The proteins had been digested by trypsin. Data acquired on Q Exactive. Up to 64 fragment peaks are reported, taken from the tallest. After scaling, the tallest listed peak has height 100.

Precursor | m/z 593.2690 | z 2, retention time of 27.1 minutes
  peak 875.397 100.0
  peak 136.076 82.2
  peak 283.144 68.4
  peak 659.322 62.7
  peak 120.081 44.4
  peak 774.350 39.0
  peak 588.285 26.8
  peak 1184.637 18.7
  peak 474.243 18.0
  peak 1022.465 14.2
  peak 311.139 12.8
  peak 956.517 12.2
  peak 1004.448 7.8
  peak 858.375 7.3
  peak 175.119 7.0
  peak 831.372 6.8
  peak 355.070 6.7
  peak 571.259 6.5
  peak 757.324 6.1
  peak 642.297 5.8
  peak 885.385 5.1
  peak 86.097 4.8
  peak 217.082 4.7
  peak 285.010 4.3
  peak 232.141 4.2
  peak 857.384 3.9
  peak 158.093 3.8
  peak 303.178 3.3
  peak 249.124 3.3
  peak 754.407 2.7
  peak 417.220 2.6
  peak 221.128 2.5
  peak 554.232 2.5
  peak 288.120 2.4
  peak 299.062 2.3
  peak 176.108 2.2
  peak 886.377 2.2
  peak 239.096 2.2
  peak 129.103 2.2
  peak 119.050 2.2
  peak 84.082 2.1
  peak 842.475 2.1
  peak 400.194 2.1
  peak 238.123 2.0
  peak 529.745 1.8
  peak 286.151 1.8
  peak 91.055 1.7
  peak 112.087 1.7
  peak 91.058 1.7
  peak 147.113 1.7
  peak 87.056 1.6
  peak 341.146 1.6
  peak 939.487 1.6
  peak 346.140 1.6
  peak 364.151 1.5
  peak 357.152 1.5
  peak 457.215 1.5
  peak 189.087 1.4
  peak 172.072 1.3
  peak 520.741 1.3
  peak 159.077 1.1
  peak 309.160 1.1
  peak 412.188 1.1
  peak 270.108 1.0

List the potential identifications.
YFTDANGNAGR
Conf.: 99%

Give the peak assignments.
mz,ion
875.397,y9
136.076,imm(Y)
283.144,a2
659.322,y7
120.081,imm(F)
774.350,y8
588.285,y6
474.243,y5
1022.465,y10
311.139,b2
1004.448,y10-H2O
858.375,y9-NH3
175.119,y1
571.259,y6-NH3
757.324,y8-NH3
642.297,y7-NH3
217.082,internal-TD
232.141,y2
857.384,y9-H2O
158.093,y1-NH3
303.178,y3
249.124,internal-FT
417.220,y4
221.128,internal-FT-CO
288.120,internal-TDA
400.194,y4-NH3
286.151,y3-NH3
112.087,imm(R-NH3)
87.056,imm(N)
346.140,internal-FTD-H2O
364.151,internal-FTD
357.152,internal-ANGN
457.215,y5-NH3
189.087,internal-TD-CO
172.072,internal-NG
412.188,b3
270.108,internal-TDA-H2O

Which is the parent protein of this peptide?
Cysteine desulfurase (csd, A0A0B7GYR1, Treponema phagedenis), residues 37 to 47; the same sequence is also encoded elsewhere (other genes: 1).

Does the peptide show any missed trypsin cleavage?
None were missed.